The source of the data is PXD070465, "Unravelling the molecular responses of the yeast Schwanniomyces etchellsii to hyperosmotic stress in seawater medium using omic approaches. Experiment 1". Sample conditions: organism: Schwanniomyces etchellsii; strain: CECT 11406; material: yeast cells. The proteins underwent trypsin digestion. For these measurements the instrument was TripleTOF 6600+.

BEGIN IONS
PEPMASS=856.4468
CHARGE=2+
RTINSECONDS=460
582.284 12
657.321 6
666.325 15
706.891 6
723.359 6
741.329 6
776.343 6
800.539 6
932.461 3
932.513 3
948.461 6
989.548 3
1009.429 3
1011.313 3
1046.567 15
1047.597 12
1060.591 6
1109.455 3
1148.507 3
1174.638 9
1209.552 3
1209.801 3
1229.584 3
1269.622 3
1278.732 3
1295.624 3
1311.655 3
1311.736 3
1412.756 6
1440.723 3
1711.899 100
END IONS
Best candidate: VAETHQPLLAHNEPR
P(correct): 0.99
Alternative assignments: none
Modifications: none | Formula: C74H118N24O23 | Calculated monoisotopic mass: 1710.8802 Da | Precursor mass error: -0.7 ppm | Cleavages seen: 7 of 14 | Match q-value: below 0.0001 | Observed mass: 1710.879 Da | Order taken from the database: V1-E3, T4-H5, P7-L9, H11-N12, P14-R15
Fragment matches:
ion	m/z
b6	666.33
y12 2+	706.89
y6	723.36
y8-NH3	932.51
b9	989.55
y9	1046.57
b10	1060.59
y10	1174.64
b12	1311.66
y12	1412.76
b13	1440.72
precursor	1711.90